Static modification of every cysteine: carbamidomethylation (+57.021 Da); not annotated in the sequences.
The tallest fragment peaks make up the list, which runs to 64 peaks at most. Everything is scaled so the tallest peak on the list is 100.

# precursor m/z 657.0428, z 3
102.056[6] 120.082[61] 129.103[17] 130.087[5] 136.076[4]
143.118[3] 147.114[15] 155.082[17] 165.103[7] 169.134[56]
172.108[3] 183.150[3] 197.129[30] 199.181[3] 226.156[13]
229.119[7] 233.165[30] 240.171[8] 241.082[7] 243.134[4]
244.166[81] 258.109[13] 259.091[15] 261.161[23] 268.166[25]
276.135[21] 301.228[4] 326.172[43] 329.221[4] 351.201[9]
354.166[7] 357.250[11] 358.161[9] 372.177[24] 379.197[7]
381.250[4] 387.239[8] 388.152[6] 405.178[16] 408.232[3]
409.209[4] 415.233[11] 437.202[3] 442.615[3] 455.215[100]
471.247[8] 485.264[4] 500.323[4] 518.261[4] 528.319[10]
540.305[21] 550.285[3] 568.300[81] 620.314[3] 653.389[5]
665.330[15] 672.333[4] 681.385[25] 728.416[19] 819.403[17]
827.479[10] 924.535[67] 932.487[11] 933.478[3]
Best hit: FLFQEPGLLPVEEIIPK, probability 99%
Mods: none; Monoisotopic mass: 1968.0972 Da; Error: +4.8 ppm; Backbone bonds with an ion: 11 of 16; Protein match: Glutamate--tRNA ligase (gltX, A0A0B7GWK5); Position in protein: 402-418
Ion assignments: PVEE internal (455.215) | PVEEI internal (568.300) | y2 (244.166) | y8 (924.535) | Imm-F (120.082) | PVE internal (326.172) | a2 (233.165) | PGL internal (268.166) | PVEEII internal (681.385) | EEI internal (372.177) | b2 (261.161) | y6 (728.416) | y1-H2O (129.103) | b7 (819.403) | FQE internal (405.178) | b5 (665.330) | y1 (147.114) | y2-H2O (226.156) | b8 (932.487) | y3 (357.250) | y7 (827.479) | VEE internal (358.161) | VEEI internal (471.247) | EEI-H2O internal (354.166) | Imm-E (102.056) | y1-NH3 (130.087) | PGLL internal (381.250) | EEII internal (485.264) | LFQE internal (518.261) | b3 (408.232)

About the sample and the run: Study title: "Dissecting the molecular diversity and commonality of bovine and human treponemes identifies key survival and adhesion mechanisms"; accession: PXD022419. Sample conditions: material: cell pellet. Cleavage enzyme: trypsin. Instrument of acquisition: Q Exactive.